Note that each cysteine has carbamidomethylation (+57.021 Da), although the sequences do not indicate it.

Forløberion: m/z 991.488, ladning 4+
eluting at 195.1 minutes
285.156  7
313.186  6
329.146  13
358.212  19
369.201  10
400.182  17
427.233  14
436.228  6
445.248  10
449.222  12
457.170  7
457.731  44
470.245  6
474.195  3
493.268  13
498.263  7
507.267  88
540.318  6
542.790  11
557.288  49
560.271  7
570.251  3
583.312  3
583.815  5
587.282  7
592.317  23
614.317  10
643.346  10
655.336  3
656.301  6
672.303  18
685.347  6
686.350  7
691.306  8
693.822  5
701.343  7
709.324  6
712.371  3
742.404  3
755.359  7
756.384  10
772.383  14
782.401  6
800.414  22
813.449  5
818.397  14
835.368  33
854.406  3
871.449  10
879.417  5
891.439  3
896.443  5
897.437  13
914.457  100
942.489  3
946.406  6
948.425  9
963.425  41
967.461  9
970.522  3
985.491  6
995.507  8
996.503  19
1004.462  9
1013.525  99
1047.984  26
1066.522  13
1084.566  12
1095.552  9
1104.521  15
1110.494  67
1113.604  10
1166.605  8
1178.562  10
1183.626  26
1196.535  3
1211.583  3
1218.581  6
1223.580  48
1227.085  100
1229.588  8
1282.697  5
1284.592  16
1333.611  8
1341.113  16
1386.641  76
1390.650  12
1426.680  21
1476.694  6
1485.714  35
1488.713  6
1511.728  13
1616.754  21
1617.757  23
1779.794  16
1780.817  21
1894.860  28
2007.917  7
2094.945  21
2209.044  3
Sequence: AAVEKDSVNVVAVNDPFISIDYMVYLFQYDSTHGR, 98%
Calculated monoisotopic mass: 3961.9197 Da | Intensity explained: 68% | Cleavages seen: 23 of 34 | Measured neutral mass: 3961.923 Da
Explained peaks:
369.201	y3
470.245	y4
672.303	y6
835.368	y7
963.425	y8
1110.494	y9
1223.580	y10
1386.641	y11
693.822	y11++
1485.714	y12
1616.754	y13
1779.794	y14
1894.860	y15
2007.917	y16
1004.462	y16++
2094.945	y17
1047.984	y17++
1104.521	y18++
1341.113	y22++
1390.650	y23++
614.317	b6
701.343	b7
800.414	b8
914.457	b9
457.731	b9++
1013.525	b10
507.267	b10++
1183.626	b12
592.317	b12++
1282.697	b13
756.384	b15++
946.406	y8-NH3
782.401	b8-H2O
896.443	b9-H2O
897.437	b9-NH3
449.222	b9-NH3++
995.507	b10-H2O
996.503	b10-NH3
498.263	b10-H2O++
1095.552	b11-NH3
1166.605	b12-NH3
583.312	b12-H2O++
285.156	internal-AVN
313.186	internal-VNV
329.146	internal-VND
358.212	internal-PFI
400.182	internal-AVND
474.195	internal-NDPF
1617.757	y13 M+1

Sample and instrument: Taxon: Caenorhabditis elegans. Sample conditions: material: whole worms; extract: tryptic digest of worm lysate. The protein sample was treated with trypsin for digestion. Measured on Q Exactive.